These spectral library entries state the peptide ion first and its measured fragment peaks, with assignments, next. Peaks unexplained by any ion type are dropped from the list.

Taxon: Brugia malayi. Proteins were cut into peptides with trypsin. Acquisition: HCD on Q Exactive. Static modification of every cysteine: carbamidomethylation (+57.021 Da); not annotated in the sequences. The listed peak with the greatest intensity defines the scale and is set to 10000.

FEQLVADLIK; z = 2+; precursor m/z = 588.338
1) mass_to_charge = 101.071 | h = 1371 | assignment = Imm-Q
2) mass_to_charge = 102.055 | h = 913 | assignment = Imm-E
3) mass_to_charge = 120.081 | h = 10000 | assignment = Imm-F
4) mass_to_charge = 129.102 | h = 934 | assignment = y1-18
5) mass_to_charge = 130.086 | h = 985 | assignment = y1-17
6) mass_to_charge = 147.112 | h = 1501 | assignment = y1
7) mass_to_charge = 171.112 | h = 379 | assignment = internal-VA
8) mass_to_charge = 185.164 | h = 667 | assignment = internal-LV-28
9) mass_to_charge = 213.159 | h = 456 | assignment = internal-LV
10) mass_to_charge = 214.154 | h = 641 | assignment = internal-QL-28
11) mass_to_charge = 240.097 | h = 680 | assignment = internal-EQ-18
12) mass_to_charge = 242.149 | h = 443 | assignment = internal-QL
13) mass_to_charge = 249.123 | h = 3167 | assignment = a2
14) mass_to_charge = 258.108 | h = 378 | assignment = internal-EQ
15) mass_to_charge = 260.196 | h = 748 | assignment = y2
16) mass_to_charge = 277.117 | h = 1309 | assignment = b2
17) mass_to_charge = 286.139 | h = 1569 | assignment = internal-VAD
18) mass_to_charge = 300.155 | h = 883 | assignment = internal-ADL
19) mass_to_charge = 373.280 | h = 544 | assignment = y3
20) mass_to_charge = 399.223 | h = 696 | assignment = internal-LVAD
21) mass_to_charge = 405.176 | h = 912 | assignment = b3
22) mass_to_charge = 441.274 | h = 660 | assignment = y8-18^2+
23) mass_to_charge = 488.306 | h = 572 | assignment = y4
24) mass_to_charge = 559.343 | h = 1246 | assignment = y5
25) mass_to_charge = 658.411 | h = 1499 | assignment = y6
26) mass_to_charge = 771.495 | h = 1168 | assignment = y7
27) mass_to_charge = 882.529 | h = 515 | assignment = y8-17
28) mass_to_charge = 899.553 | h = 1259 | assignment = y8
Probability: 99%

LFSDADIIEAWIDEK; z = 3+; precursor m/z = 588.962
1) mass_to_charge = 120.080 | h = 10000 | assignment = Imm-F
2) mass_to_charge = 129.101 | h = 3547 | assignment = y1-18
3) mass_to_charge = 130.085 | h = 1186 | assignment = y1-17
4) mass_to_charge = 147.111 | h = 1575 | assignment = y1
5) mass_to_charge = 159.091 | h = 7627 | assignment = Imm-W
6) mass_to_charge = 187.086 | h = 1665 | assignment = y3-18^2+
7) mass_to_charge = 203.064 | h = 1345 | assignment = internal-SD
8) mass_to_charge = 233.163 | h = 3574 | assignment = a2
9) mass_to_charge = 258.122 | h = 1910 | assignment = internal-AW
10) mass_to_charge = 258.143 | h = 3459 | assignment = y2-18
11) mass_to_charge = 261.159 | h = 1031 | assignment = b2
12) mass_to_charge = 276.154 | h = 3337 | assignment = y2
13) mass_to_charge = 302.095 | h = 1208 | assignment = internal-DAD
14) mass_to_charge = 389.126 | h = 1451 | assignment = internal-SDAD
15) mass_to_charge = 391.180 | h = 1683 | assignment = y3
16) mass_to_charge = 504.263 | h = 1320 | assignment = y4
17) mass_to_charge = 534.246 | h = 1055 | assignment = b5
18) mass_to_charge = 649.276 | h = 3264 | assignment = b6
19) mass_to_charge = 690.338 | h = 1465 | assignment = y5
20) mass_to_charge = 761.373 | h = 3787 | assignment = y6
21) mass_to_charge = 762.364 | h = 1208 | assignment = b7
22) mass_to_charge = 890.417 | h = 4761 | assignment = y7
23) mass_to_charge = 1003.504 | h = 1021 | assignment = y8
Probability: 99%

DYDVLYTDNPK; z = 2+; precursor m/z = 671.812
1) mass_to_charge = 129.102 | h = 988 | assignment = y1-18
2) mass_to_charge = 130.086 | h = 497 | assignment = y1-17
3) mass_to_charge = 136.075 | h = 4673 | assignment = Imm-Y
4) mass_to_charge = 147.112 | h = 850 | assignment = y1
5) mass_to_charge = 185.164 | h = 457 | assignment = internal-VL-28
6) mass_to_charge = 187.107 | h = 1173 | assignment = internal-DV-28
7) mass_to_charge = 213.159 | h = 278 | assignment = internal-VL
8) mass_to_charge = 215.102 | h = 676 | assignment = internal-DV
9) mass_to_charge = 226.154 | h = 704 | assignment = y2-18
10) mass_to_charge = 244.165 | h = 2791 | assignment = y2
11) mass_to_charge = 251.102 | h = 10000 | assignment = a2
12) mass_to_charge = 261.087 | h = 281 | assignment = b2-18
13) mass_to_charge = 265.118 | h = 310 | assignment = internal-YT
14) mass_to_charge = 279.097 | h = 2922 | assignment = b2
15) mass_to_charge = 328.185 | h = 323 | assignment = internal-DVL
16) mass_to_charge = 341.181 | h = 620 | assignment = y3-17
17) mass_to_charge = 358.208 | h = 792 | assignment = y3
18) mass_to_charge = 376.113 | h = 373 | assignment = b3-18
19) mass_to_charge = 394.123 | h = 4453 | assignment = b3
20) mass_to_charge = 456.207 | h = 312 | assignment = y4-17
21) mass_to_charge = 465.197 | h = 415 | assignment = a4
22) mass_to_charge = 473.234 | h = 476 | assignment = y4
23) mass_to_charge = 493.192 | h = 814 | assignment = b4
24) mass_to_charge = 574.281 | h = 1323 | assignment = y5
25) mass_to_charge = 606.275 | h = 287 | assignment = b5
26) mass_to_charge = 737.344 | h = 2703 | assignment = y6
27) mass_to_charge = 850.428 | h = 2800 | assignment = y7
28) mass_to_charge = 949.498 | h = 688 | assignment = y8
29) mass_to_charge = 1064.524 | h = 903 | assignment = y9
Probability: 99%

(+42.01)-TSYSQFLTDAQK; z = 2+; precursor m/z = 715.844
1) mass_to_charge = 101.071 | h = 912 | assignment = Imm-Q
2) mass_to_charge = 120.081 | h = 3621 | assignment = Imm-F
3) mass_to_charge = 129.102 | h = 2720 | assignment = y1-18
4) mass_to_charge = 130.086 | h = 1365 | assignment = y1-17
5) mass_to_charge = 136.076 | h = 10000 | assignment = Imm-Y
6) mass_to_charge = 147.113 | h = 2192 | assignment = y1
7) mass_to_charge = 213.087 | h = 3352 | assignment = b2-18
8) mass_to_charge = 216.098 | h = 1398 | assignment = internal-SQ
9) mass_to_charge = 217.082 | h = 831 | assignment = internal-TD
10) mass_to_charge = 223.108 | h = 2969 | assignment = internal-SY-28
11) mass_to_charge = 251.103 | h = 905 | assignment = internal-SY
12) mass_to_charge = 258.145 | h = 1223 | assignment = y2-17
13) mass_to_charge = 346.209 | h = 1218 | assignment = y3
14) mass_to_charge = 376.150 | h = 1063 | assignment = b3-18
15) mass_to_charge = 461.236 | h = 1296 | assignment = y4
16) mass_to_charge = 562.284 | h = 1987 | assignment = y5
17) mass_to_charge = 675.367 | h = 1611 | assignment = y6
18) mass_to_charge = 756.320 | h = 853 | assignment = b6
19) mass_to_charge = 822.435 | h = 1851 | assignment = y7
20) mass_to_charge = 1037.526 | h = 1711 | assignment = y9
Probability: 99%

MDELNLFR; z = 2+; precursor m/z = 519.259
1) mass_to_charge = 104.053 | h = 10000 | assignment = Imm-M
2) mass_to_charge = 120.081 | h = 3507 | assignment = Imm-F
3) mass_to_charge = 158.092 | h = 2421 | assignment = y1-17
4) mass_to_charge = 175.118 | h = 7775 | assignment = y1
5) mass_to_charge = 219.079 | h = 3938 | assignment = a2
6) mass_to_charge = 247.074 | h = 6547 | assignment = b2
7) mass_to_charge = 322.187 | h = 2703 | assignment = y2
8) mass_to_charge = 376.117 | h = 2534 | assignment = b3
9) mass_to_charge = 435.270 | h = 2473 | assignment = y3
10) mass_to_charge = 549.313 | h = 5625 | assignment = y4
11) mass_to_charge = 662.397 | h = 5043 | assignment = y5
12) mass_to_charge = 791.439 | h = 6709 | assignment = y6
13) mass_to_charge = 906.466 | h = 8134 | assignment = y7
Probability: 99%

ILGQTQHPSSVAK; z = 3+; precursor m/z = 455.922
1) mass_to_charge = 101.071 | h = 2717 | assignment = Imm-Q
2) mass_to_charge = 110.071 | h = 5518 | assignment = Imm-H
3) mass_to_charge = 129.102 | h = 5132 | assignment = y1-18
4) mass_to_charge = 130.086 | h = 4912 | assignment = y1-17
5) mass_to_charge = 143.117 | h = 2725 | assignment = internal-LG-28
6) mass_to_charge = 147.112 | h = 6006 | assignment = y1
7) mass_to_charge = 171.112 | h = 807 | assignment = internal-LG
8) mass_to_charge = 186.087 | h = 2930 | assignment = internal-GQ
9) mass_to_charge = 199.180 | h = 10000 | assignment = a2
10) mass_to_charge = 200.139 | h = 846 | assignment = y2-18
11) mass_to_charge = 212.102 | h = 732 | assignment = internal-QT-18
12) mass_to_charge = 218.149 | h = 2231 | assignment = y2
13) mass_to_charge = 227.174 | h = 1797 | assignment = b2
14) mass_to_charge = 230.113 | h = 901 | assignment = internal-QT
15) mass_to_charge = 235.118 | h = 1794 | assignment = internal-HP
16) mass_to_charge = 254.112 | h = 1669 | assignment = internal-PSS-18
17) mass_to_charge = 272.124 | h = 751 | assignment = internal-PSS
18) mass_to_charge = 367.171 | h = 646 | assignment = internal-TQH
19) mass_to_charge = 477.751 | h = 1840 | assignment = y9^2+
20) mass_to_charge = 561.782 | h = 1440 | assignment = y11-17^2+
21) mass_to_charge = 570.292 | h = 9043 | assignment = y11^2+
22) mass_to_charge = 588.333 | h = 6021 | assignment = y6
23) mass_to_charge = 617.829 | h = 634 | assignment = y12-18^2+
24) mass_to_charge = 626.832 | h = 4414 | assignment = y12^2+
25) mass_to_charge = 725.388 | h = 2091 | assignment = y7
Probability: 99%